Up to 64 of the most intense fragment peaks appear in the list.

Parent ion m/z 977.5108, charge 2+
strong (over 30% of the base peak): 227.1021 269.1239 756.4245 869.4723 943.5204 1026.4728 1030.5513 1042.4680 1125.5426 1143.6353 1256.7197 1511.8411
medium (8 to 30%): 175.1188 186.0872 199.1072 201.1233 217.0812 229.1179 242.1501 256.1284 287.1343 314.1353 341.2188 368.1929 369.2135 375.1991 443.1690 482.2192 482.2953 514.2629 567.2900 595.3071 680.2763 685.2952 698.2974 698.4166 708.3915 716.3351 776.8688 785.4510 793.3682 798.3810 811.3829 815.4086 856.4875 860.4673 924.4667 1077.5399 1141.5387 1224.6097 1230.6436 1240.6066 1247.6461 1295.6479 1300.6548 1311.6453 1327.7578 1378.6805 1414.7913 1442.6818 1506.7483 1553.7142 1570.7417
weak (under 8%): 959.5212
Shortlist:
1. SEPEPSAIISSASPILAER (99%)
Molecular formula: C84H140N22O31
Monoisotopic mass: 1953.0055 Da
Mass error: +0.8 ppm
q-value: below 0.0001
Residues whose order the peaks leave open: S1-E2, P14-L16, A17-E18
Fragment matches:
* 175.12 = y1+
* 199.11 = internal-EP-CO
* 201.12 = internal-IS
* 217.08 = b2+
* 227.10 = internal-EP
* 256.13 = internal-PSA
* 287.13 = y2-NH3+
* 314.14 = b3+
* 369.21 = internal-PSAI
* 375.20 = y3+
* 482.30 = internal-PSAII
* 595.31 = internal-PEPSAI
* 698.30 = b7+
* 698.42 = y6+
* 756.42 = y15++
* 785.45 = y7+
* 793.37 = b8-H2O+
* 811.38 = b8+
* 856.49 = y8+
* 860.47 = y17-H2O++
* 869.47 = y17++
* 924.47 = b9+
* 943.52 = y9+
* 1030.55 = y10+
* 1143.64 = y11+
* 1256.72 = y12+
* 1327.76 = y13+
* 1414.79 = y14+
* 1511.84 = y15+
Probable co-eluting peptide: NATVQMAVVPM[Oxidation]LC[Carbamidomethyl]GSSFK (2+), giving b2+ 186.09, b5+ 514.26, y6+ 685.30, b7+ 716.34, y7+ 798.38, b8+ 815.41, y9+ 1042.47, y10+ 1141.54, y11+ 1240.61, y12+ 1311.65, y13+ 1442.68, y14+ 1570.74

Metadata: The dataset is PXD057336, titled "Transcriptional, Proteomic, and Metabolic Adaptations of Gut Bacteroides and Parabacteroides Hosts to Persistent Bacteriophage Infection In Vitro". Enzyme: trypsin. Tandem mass spectra were obtained on Orbitrap Exploris 480 by means of HCD fragmentation.